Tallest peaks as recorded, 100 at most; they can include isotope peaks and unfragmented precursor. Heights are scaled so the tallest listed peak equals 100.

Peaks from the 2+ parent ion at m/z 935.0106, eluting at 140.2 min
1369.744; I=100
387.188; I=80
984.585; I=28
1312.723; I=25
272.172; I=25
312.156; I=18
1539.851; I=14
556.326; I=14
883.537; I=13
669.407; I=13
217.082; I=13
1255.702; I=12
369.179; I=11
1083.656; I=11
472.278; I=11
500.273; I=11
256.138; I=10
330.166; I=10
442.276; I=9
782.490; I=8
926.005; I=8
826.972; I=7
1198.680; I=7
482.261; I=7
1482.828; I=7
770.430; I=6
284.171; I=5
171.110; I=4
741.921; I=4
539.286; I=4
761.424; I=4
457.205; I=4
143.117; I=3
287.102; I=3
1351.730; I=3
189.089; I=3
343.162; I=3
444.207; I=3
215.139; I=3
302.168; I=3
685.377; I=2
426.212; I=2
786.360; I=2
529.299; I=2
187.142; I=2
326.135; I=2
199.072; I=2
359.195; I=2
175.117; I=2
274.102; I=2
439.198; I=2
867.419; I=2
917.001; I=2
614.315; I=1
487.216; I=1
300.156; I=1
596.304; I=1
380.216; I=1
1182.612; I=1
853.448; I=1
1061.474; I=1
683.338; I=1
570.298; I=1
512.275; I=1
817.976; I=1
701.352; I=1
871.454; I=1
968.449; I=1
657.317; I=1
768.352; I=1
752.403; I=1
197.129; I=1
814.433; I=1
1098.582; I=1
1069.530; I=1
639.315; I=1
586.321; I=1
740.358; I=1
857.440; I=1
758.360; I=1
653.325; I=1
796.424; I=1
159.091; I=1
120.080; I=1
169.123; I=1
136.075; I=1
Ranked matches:
#1 DTIGIGGGDVTTLLNGLPR	99%
Formula: C80H137N23O28 | Theoretical neutral mass: 1868.0003 Da | Error: +3.4 ppm | Explained intensity: 88% | Protein: Novel secreted protein 4 (nsp-4, G3C8V6) | Location: 88-106 | Species: Heligmosomoides polygyrus | Order not shown by the fragments: D1-T2, G16-L17
Annotation:
175.117,y1
272.172,y2
442.276,y4
556.326,y5
669.407,y6
782.490,y7
883.537,y8
984.585,y9
1083.656,y10
1198.680,y11
1255.702,y12
1312.723,y13
1369.744,y14
685.377,y14++
1482.828,y15
741.921,y15++
1539.851,y16
770.430,y16++
826.972,y17++
217.082,b2
330.166,b3
387.188,b4
500.273,b5
614.315,b7
786.360,b9
1351.730,y14-H2O
761.424,y16-H2O++
199.072,b2-H2O
312.156,b3-H2O
369.179,b4-H2O
482.261,b5-H2O
539.286,b6-H2O
596.304,b7-H2O
653.325,b8-H2O
768.352,b9-H2O
867.419,b10-H2O
1182.612,b13-H2O
189.089,a2
302.168,a3
359.195,a4
472.278,a5
586.321,a7
926.005,p-H2O++
197.129,internal-TI-H2O
215.139,internal-TI
287.102,internal-GGGD

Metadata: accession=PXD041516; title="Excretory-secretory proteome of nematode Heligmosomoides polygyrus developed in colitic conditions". The sample was obtained from Heligmosomoides polygyrus bakeri. Recorded for this sample: material: excretory-secretory products; time: L4 stage (6 days post infection). Protease for the digest: trypsin. Measurements were performed with LTQ Orbitrap Elite as the instrument.